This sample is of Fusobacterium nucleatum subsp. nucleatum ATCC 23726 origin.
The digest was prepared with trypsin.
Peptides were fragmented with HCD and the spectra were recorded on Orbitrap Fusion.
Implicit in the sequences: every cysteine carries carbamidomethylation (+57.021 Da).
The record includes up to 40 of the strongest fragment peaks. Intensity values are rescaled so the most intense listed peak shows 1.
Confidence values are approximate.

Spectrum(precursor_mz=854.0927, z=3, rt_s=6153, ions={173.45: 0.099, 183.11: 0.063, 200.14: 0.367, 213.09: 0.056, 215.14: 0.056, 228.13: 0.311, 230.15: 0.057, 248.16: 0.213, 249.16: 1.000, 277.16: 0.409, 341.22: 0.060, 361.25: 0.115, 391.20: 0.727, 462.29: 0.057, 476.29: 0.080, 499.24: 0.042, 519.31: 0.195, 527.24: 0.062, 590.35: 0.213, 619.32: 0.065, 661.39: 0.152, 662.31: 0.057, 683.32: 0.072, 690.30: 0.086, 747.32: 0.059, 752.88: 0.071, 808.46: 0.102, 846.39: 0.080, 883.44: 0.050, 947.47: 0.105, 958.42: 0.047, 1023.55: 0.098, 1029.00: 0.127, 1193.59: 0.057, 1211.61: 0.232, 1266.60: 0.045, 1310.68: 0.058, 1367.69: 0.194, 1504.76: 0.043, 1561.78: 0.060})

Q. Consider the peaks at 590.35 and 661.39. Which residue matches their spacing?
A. They sit 71.04 apart, and that matches alanine (A) (residue mass 71.04).

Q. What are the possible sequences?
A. YINIYGAGFGHGVGMSQFAAGTLTK [firm, 99%]

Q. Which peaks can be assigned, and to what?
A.
- a2, 249.16
- b3, 391.20
- b2, 277.16
- int. IN-CO, 200.14
- int. IN, 228.13
- y12, 1211.61
- y6, 590.35
- y2, 248.16
- y5, 519.31
- y14, 1367.69
- y7, 661.39
- y21^2+, 1029.00
- y3, 361.25
- y20^2+, 947.47
- y8, 808.46
- y10, 1023.55
- y15^2+, 752.88
- int. INI, 341.22
- y16, 1561.78
- y13, 1310.68
- y2-H2O, 230.15
- y4, 462.29
- int. TL, 215.14
- y18^2+, 883.44
- y15, 1504.76

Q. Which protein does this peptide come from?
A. SpoIID/LytB domain protein (HMPREF0397_1364, D5RDS9), residues 246 to 270.

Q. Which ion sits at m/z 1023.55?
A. m/z 1023.55 corresponds to y10, i.e. the last 10 residues (SQFAAGTLTK), charge 1+.